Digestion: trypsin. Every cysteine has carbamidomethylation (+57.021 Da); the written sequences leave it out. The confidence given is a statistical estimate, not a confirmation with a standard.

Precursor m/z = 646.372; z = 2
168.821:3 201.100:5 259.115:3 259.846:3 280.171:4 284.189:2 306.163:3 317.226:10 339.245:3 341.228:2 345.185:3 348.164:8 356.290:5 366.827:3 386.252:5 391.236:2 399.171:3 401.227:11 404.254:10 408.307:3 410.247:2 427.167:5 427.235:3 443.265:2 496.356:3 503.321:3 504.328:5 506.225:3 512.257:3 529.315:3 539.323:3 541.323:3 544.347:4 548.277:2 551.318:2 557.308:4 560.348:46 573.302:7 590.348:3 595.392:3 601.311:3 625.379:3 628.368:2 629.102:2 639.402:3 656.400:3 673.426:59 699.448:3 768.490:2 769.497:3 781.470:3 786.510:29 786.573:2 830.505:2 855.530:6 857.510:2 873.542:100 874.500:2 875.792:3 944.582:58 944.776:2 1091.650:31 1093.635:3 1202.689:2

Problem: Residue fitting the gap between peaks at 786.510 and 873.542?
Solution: Taking the difference yields 87.032, in agreement with serine (S), residue mass 87.032.

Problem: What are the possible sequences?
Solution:
1. AEFASLLGVSVAK (confidence 99%)

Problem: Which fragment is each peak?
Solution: 404.254 -> y4; 503.321 -> y5; 506.225 -> b5; 560.348 -> y6; 656.400 -> y7-NH3; 673.426 -> y7; 786.510 -> y8; 855.530 -> y9-H2O; 873.542 -> y9; 944.582 -> y10; 1091.650 -> y11; 1202.689 -> y12-H2O

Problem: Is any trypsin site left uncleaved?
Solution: Count: 0.

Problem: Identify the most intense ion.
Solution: The peak at m/z 873.542 comes from y9, that is, the last 9 residues (SLLGVSVAK), charge 1+.

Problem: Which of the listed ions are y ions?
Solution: y4, y5, y6, y7, y8, y9, y10 and y11.

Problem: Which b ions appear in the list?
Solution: b5.